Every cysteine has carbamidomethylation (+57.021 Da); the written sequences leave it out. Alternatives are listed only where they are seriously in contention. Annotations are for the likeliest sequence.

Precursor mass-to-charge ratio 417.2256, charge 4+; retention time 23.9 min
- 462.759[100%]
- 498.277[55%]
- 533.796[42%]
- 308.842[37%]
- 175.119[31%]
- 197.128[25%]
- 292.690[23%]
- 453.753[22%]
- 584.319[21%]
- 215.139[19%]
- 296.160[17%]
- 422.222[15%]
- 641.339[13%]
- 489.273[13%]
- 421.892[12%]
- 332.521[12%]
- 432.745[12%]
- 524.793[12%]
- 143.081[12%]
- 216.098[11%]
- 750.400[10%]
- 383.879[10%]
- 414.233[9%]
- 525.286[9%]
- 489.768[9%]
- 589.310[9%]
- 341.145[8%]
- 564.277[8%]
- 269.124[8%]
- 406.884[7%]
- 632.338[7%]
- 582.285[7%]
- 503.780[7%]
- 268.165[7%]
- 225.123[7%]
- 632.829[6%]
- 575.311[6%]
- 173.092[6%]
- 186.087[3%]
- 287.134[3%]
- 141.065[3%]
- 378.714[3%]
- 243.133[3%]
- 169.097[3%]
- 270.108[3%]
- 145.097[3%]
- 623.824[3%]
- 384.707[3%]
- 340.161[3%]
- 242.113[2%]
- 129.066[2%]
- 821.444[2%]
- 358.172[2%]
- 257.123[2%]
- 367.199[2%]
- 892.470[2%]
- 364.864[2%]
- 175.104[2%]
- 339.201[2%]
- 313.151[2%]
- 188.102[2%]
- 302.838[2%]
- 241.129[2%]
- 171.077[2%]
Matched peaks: y(8) 2+ 462.759 | y(9) 2+ 498.277 | y(10) 2+ 533.796 | y(8) 3+ 308.842 | y(1) 175.119 | y(4) 2+ 292.690 | y(8)-H2O 2+ 453.753 | y(11) 2+ 584.319 | a(2) 215.139 | b(3)-H2O 296.160 | y(12) 2+ 641.339 | y(9)-H2O 2+ 489.273 | y(9) 3+ 332.521 | y(10)-H2O 2+ 524.793 | internal-AA 143.081 | internal-NT 216.098 | y(7) 2+ 414.233 | y(10)-NH3 2+ 525.286 | y(9)-NH3 2+ 489.768 | internal-PAGD 341.145 | internal-ANT-H2O 269.124 | y(12)-H2O 2+ 632.338 | b(6)-H2O 582.285 | b(2)-H2O 225.123 | y(12)-NH3 2+ 632.829 | y(11)-H2O 2+ 575.311 | internal-TA 173.092 | internal-AN 186.087 | internal-ANT 287.134 | y(6) 2+ 378.714 | b(2) 243.133 | internal-AP 169.097 | internal-TA-CO 145.097 | internal-AG 129.066 | internal-AANT 358.172 | internal-AAN 257.123 | b(4)-H2O 367.199 | internal-NT-CO 188.102
Sequences that fit:
* ELAANTAAPAGDRPRR [confident]
Modifications: none; Mass error: +1.6 ppm; Explained intensity: 78%; Bond coverage: 10 of 15; Observed mass: 1664.873 Da; Order not fixed by the main ion series: E1-L2, G11-D12, R13-R15

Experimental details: The peptides come from proteins digested with trypsin. Instrument: Q Exactive; fragmentation: HCD.